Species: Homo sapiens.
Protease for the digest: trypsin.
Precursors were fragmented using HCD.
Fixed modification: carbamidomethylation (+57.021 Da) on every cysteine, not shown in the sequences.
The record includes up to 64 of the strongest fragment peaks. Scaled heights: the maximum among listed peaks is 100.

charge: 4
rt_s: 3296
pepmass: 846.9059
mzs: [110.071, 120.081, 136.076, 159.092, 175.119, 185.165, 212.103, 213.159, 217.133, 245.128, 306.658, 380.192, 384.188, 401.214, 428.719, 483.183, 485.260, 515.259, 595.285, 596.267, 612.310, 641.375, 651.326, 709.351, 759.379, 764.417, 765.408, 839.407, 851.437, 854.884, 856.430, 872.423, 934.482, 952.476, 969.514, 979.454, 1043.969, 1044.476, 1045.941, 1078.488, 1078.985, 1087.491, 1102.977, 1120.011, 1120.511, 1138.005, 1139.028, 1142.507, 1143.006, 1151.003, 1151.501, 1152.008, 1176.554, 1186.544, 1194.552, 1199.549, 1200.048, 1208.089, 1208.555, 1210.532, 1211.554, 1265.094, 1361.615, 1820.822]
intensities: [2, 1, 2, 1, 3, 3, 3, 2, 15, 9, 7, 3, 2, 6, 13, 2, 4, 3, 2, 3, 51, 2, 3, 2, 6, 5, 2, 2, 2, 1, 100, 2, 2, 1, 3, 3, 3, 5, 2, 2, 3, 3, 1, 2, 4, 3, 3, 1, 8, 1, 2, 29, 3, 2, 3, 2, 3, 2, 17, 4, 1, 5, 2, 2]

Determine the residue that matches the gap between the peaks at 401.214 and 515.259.
That is a gap of 114.045, so it matches asparagine (N) (residue mass 114.043).

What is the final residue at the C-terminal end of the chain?
R, that is, arginine.

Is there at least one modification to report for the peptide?
Yes, the peptide carries oxidation on M12.

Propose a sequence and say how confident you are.
VIWDHLSTMYDM(ox)QALHESEILPFPNPER [probable]; or VIWDHLSTM(ox)YDMQALHESEILPFPNPER [outside chance]

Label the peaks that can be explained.
110.071: imm. H; 120.081: imm. F; 136.076: imm. Y; 159.092: imm. W; 175.119: y1; 185.165: a2; 212.103: int PN; 213.159: b2; 217.133: int PF-CO; 245.128: int PF; 306.658: y5++; 380.192: y6++; 384.188: y3-NH3; 401.214: y3; 428.719: y7++; 483.183: int HESE; 485.260: y8++; 515.259: y4; 595.285: y5-NH3; 612.310: y5; 651.326: b5; 759.379: y6; 839.407: y7-NH3; 851.437: b7; 856.430: y7; 934.482: b8-H2O; 969.514: y8; 979.454: b16++; 1043.969: b17++; 1044.476: b17++ M+1; 1078.488: b18-H2O++; 1078.985: b18-H2O++ M+1; 1087.491: b18++; 1143.006: b19-H2O++; 1152.008: b19++; 1199.549: b20-H2O++; 1200.048: b20-NH3++; 1208.555: b20++; 1265.094: b21++; 1361.615: b11; 1820.822: b15

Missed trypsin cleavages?
Missed sites: 0.

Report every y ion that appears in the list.
y1, y3, y4, y5, y6, y7 and y8.

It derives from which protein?
MRG/MORF4L-binding protein (MRGBP, Q9NV56), residues 76 to 103.

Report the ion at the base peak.
Ion y7 is the peak at m/z 856.430: the last 7 residues (PFPNPER), charge 1+.